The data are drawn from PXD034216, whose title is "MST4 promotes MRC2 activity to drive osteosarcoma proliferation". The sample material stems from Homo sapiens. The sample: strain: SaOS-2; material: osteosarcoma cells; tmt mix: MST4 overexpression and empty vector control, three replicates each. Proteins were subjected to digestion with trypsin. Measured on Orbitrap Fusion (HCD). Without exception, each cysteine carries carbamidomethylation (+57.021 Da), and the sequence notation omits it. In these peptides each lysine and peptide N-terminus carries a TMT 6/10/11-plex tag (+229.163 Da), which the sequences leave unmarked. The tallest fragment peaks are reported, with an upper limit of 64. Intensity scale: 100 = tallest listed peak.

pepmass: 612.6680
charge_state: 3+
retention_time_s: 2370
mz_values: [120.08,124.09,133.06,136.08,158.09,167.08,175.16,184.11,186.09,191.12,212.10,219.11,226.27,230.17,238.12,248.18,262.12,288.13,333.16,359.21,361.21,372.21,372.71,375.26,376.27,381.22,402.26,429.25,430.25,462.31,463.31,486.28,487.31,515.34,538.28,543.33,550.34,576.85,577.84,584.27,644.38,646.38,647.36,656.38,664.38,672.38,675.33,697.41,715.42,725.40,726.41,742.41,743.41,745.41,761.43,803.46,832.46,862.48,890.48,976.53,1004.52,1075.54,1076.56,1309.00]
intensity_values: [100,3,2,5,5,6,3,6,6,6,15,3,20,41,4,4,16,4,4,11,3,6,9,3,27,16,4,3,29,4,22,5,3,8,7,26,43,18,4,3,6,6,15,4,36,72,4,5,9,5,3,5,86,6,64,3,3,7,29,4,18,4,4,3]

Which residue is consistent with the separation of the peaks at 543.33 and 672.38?
Observed 129.05, residue mass 129.04, matched to glutamate (E).

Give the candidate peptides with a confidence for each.
#1 EAIEAFNAPNSSK (99%)

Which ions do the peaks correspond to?
376.27 = y1; 463.31 = y2; 550.34 = y3; 664.38 = y4; 761.43 = y5; 381.22 = y5^2; 359.21 = b1; 430.25 = b2; 543.33 = b3; 672.38 = b4; 743.41 = b5; 890.48 = b6; 1004.52 = b7; 646.38 = y4-H2O; 647.36 = y4-NH3; 372.21 = y5-H2O^2; 372.71 = y5-NH3^2; 1076.56 = y8-NH3; 538.28 = y8-H2O^2; 725.40 = b5-H2O; 402.26 = a2; 515.34 = a3; 644.38 = a4; 715.42 = a5; 862.48 = a6; 976.53 = a7; 158.09 = int. NA-CO; 184.11 = int. PN-CO; 186.09 = int. NA; 191.12 = int. AF-CO; 212.10 = int. PN; 219.11 = int. AF; 262.12 = int. FN; 333.16 = int. AFN; 120.08 = immonium F; 230.17 = tag ion

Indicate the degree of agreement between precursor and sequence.
The theoretical value, m/z 612.6683, yields a relative error of -0.5 ppm.

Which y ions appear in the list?
y1, y2, y3, y4 and y5.

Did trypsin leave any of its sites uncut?
It has none.

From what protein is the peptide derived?
SWI/SNF-related matrix-associated actin-dependent regulator of chromatin subfamily A member 1 (SMARCA1, P28370), residues 543 to 555.